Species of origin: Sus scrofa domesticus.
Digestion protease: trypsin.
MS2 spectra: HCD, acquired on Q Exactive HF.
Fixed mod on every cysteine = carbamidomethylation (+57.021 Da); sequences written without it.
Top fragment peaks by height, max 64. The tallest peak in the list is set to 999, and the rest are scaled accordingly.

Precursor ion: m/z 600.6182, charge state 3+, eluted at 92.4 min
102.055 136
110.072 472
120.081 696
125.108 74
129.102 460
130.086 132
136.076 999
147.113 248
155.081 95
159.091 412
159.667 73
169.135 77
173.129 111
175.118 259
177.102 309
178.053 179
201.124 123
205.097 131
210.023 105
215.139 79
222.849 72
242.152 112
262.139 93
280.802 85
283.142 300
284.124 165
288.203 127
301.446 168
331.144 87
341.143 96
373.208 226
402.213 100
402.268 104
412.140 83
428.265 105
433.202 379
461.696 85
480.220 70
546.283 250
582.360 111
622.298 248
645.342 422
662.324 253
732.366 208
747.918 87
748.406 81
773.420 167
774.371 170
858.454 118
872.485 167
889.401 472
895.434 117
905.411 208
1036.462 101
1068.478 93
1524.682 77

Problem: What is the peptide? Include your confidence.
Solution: KYCGIPGEYWLGNDK, probability 99%

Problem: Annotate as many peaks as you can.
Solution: y1 (147.113), y2 (262.139), y4 (433.202), y5 (546.283), y6 (732.366), y7 (895.434), b5 (622.298), b8 (905.411), b9 (1068.478), y1-H2O (129.102), y1-NH3 (130.086), int. PGE (284.124), int. CGI (331.144), imm. E (102.055), imm. Y (136.076), imm. W (159.091)

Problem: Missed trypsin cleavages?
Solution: Missed cleavages: 1; C-terminal to K1.

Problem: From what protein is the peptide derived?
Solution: Fibrinogen beta chain (A0A8D0Z5X4), residues 318 to 332 (other genes whose proteins hold it: 8).

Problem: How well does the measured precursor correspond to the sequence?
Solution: Calculation gives m/z 600.6189, hence an error of -1.2 ppm.